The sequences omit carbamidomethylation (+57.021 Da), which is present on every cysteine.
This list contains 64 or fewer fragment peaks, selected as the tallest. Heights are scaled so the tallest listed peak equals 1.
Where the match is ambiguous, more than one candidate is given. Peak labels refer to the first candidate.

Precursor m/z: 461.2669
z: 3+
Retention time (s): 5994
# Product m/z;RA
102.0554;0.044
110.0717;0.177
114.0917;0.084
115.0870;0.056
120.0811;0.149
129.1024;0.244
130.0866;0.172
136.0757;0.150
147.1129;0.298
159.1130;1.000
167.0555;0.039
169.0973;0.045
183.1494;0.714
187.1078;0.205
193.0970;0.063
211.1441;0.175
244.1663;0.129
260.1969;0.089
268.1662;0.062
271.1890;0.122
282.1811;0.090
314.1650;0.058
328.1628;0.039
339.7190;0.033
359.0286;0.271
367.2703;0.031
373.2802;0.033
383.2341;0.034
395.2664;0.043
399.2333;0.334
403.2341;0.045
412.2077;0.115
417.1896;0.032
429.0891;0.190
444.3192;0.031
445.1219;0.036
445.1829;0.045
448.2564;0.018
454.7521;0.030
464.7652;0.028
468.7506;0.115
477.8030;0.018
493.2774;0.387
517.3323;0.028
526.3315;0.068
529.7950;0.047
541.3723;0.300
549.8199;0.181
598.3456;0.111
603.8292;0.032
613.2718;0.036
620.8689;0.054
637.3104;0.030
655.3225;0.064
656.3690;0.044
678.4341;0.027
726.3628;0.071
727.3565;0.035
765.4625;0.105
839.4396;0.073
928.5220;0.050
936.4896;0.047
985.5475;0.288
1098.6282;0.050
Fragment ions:
- y1, 147.11
- y2, 260.20
- y3, 373.28
- y4, 444.32
- y5, 541.37
- y5²⁺, 271.19
- y6, 678.43
- y6²⁺, 339.72
- y7, 765.46
- y7²⁺, 383.23
- y8, 928.52
- y8²⁺, 464.77
- y9, 985.55
- y9²⁺, 493.28
- y10, 1098.63
- y10²⁺, 549.82
- y11²⁺, 598.35
- y11³⁺, 399.23
- b2, 187.11
- y1-H2O, 129.10
- y1-NH3, 130.09
- b2-H2O, 169.10
- b8-H2O²⁺, 412.21
- a2, 159.11
- int(PI-CO), 183.15
- int(PI), 211.14
- int(PIG), 268.17
- int(PAL), 282.18
- int(PALL), 395.27
- int(GYSH), 445.18
- int(PIGYSH), 655.32
- imm(H), 110.07
- imm(Y), 136.08
Candidates, best first:
- SVPIGYSHPALLK, probability 99%
PTMs: none
Formula: C65H104N16O17
Matched intensity: 74%
Organism: Homo sapiens
Precursor neutral mass: 1380.779 Da

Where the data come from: The sample derives from Homo sapiens. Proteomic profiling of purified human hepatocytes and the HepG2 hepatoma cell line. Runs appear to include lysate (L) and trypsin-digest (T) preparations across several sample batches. Recorded for this sample: method: Q Exactive, LC-MS/MS. The data were collected using HCD fragmentation.